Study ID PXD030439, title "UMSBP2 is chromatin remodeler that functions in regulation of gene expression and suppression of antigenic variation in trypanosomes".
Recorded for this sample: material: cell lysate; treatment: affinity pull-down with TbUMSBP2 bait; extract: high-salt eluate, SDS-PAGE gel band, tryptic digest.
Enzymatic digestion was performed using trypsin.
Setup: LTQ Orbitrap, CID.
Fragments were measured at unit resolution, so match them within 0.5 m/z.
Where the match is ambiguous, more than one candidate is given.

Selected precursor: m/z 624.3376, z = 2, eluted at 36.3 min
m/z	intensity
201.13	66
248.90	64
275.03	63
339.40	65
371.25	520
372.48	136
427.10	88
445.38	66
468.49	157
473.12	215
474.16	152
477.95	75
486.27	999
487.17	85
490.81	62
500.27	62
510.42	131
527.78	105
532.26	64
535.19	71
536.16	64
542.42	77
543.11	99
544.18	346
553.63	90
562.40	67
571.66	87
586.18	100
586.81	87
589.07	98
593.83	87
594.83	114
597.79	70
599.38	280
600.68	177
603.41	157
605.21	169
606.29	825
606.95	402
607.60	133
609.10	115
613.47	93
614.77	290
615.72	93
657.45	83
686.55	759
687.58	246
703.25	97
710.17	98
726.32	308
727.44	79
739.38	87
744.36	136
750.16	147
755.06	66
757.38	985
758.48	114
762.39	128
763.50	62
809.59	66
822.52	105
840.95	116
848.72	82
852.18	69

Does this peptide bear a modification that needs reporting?
No, there is none to report.

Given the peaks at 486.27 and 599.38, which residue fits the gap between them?
The gap amounts to 113.11; the matching residue is leucine or isoleucine (L/I) at residue mass 113.08.

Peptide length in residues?
Residue count: 11.

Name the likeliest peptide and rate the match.
EFTIASLDPVR
How sure: 99%

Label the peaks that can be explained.
371.25 -> y3 | 486.27 -> y4 | 487.17 -> y4 iso1 | 562.40 -> b5 | 599.38 -> y5 | 686.55 -> y6 | 687.58 -> y6 iso1 | 739.38 -> y7-H2O | 744.36 -> b7-H2O | 757.38 -> y7 | 758.48 -> y7 iso1 | 762.39 -> b7 | 763.50 -> b7 iso1

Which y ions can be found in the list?
y3, y4, y5, y6 and y7.

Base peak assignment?
Ion: y4. m/z: 486.27. Corresponds to the last 4 residues (DPVR), charge 1+.

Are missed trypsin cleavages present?
No site was missed.

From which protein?
Nucleolar RNA-binding protein, putative (Tb08.12O16.320, Q57YF6), residues 50 to 60.